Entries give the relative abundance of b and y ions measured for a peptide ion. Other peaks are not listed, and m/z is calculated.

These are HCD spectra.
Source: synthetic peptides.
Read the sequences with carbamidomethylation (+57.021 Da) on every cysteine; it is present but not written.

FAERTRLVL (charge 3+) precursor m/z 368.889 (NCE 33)
479.296|100 <y8++>
381.206|15 <b6++>
443.777|14 <y7++>
379.256|9 <y6++>
132.102|7 <y1>
601.403|6 <y5>
437.748|3 <b7++>
231.170|2 <y2>
219.113|1 <b2>
500.355|1 <y4>

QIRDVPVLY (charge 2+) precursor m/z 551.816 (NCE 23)
808.468|100 <b7>
461.279|51 <b8++>
295.165|40 <y2>
921.552|39 <b8>
182.081|30 <y1>
404.737|22 <b7++>
355.203|16 <b6++>
612.346|13 <b5>
491.286|7 <y4>

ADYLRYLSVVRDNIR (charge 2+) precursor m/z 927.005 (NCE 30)
833.973|100 <y13++>
402.246|23 <y3>
839.949|16 <b14++>
517.273|8 <y4>
1451.764|8 <b12>
175.119|6 <y1>
619.320|5 <b5>
726.386|5 <b12++>
1234.690|4 <y10>
350.135|3 <b3>
783.407|3 <b13++>
895.467|3 <b7>
1336.737|3 <b11>
288.203|2 <y2>
752.441|2 <y12++>
695.899|1 <y11++>
1180.636|1 <b10>
1678.891|1 <b14>

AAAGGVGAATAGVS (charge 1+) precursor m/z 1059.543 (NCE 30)
555.289|100 <b8>
484.251|74 <b7>
427.230|63 <b6>
626.326|60 <b9>
727.373|40 <b10>
855.432|36 <b12>
328.162|35 <b5>
798.410|20 <b11>
271.140|19 <b4>
954.500|11 <b13>
633.320|10 <y8>
214.119|9 <b3>
434.225|8 <y5>
333.177|6 <y4>
505.262|4 <y6>
732.389|4 <y9>
143.081|3 <b2>

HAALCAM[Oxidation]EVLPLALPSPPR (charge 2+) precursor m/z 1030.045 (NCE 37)
209.103|100 <b2>
947.567|72 <y9>
280.140|55 <b3>
553.309|43 <y5>
1060.651|33 <y10>
393.224|30 <b4>
1159.720|25 <y11>
1288.762|20 <y12>
369.224|19 <y3>
666.393|16 <y6>
624.292|13 <b6>
900.370|13 <b8>
737.430|12 <y7>
175.119|7 <y1>
999.439|7 <b9>
1112.523|5 <b10>
771.328|4 <b7>
850.515|4 <y8>
456.257|3 <y4>
272.172|2 <y2>
1850.987|2 <y17>

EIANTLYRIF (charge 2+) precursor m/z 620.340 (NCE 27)
598.335|100 <y4>
166.086|49 <y1>
711.419|40 <y5>
435.271|26 <y3>
279.170|19 <y2>
481.259|19 <b8++>
961.510|16 <b8>
642.346|10 <b6>
997.547|8 <y8>
1074.594|8 <b9>
243.134|7 <b2>
529.262|7 <b5>
812.466|5 <y6>
926.509|4 <y7>
537.801|3 <b9++>